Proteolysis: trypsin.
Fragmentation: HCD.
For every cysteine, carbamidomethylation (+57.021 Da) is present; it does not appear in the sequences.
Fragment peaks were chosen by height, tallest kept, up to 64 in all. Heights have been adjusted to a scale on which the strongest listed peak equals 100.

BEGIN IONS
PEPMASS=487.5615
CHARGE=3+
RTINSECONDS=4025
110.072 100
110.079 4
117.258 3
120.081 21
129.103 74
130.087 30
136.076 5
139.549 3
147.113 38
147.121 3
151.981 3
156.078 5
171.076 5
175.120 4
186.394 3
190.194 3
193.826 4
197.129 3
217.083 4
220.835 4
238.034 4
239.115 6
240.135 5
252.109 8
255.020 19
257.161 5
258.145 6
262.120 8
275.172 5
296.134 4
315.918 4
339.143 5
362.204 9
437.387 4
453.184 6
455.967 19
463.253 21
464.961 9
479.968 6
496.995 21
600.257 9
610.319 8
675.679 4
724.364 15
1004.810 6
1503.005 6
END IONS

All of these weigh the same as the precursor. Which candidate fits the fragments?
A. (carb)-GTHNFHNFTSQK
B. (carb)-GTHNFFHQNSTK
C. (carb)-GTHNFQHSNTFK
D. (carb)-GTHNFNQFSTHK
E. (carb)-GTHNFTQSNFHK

A. Compare the matched b and y ions: 9 for A, 4 for B, 4 for C, 4 for D and 4 for E.

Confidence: 0.99
Ion assignments: 147.113 [y1]; 275.172 [y2]; 362.204 [y3]; 463.253 [y4]; 610.319 [y5]; 724.364 [y6]; 339.143 [b3]; 453.184 [b4]; 600.257 [b5]; 129.103 [y1-H2O]; 130.087 [y1-NH3]; 257.161 [y2-H2O]; 258.145 [y2-NH3]; 239.115 [internal TH]; 252.109 [internal HN]; 262.120 [internal NF]; 110.072 [immonium H]; 120.081 [immonium F]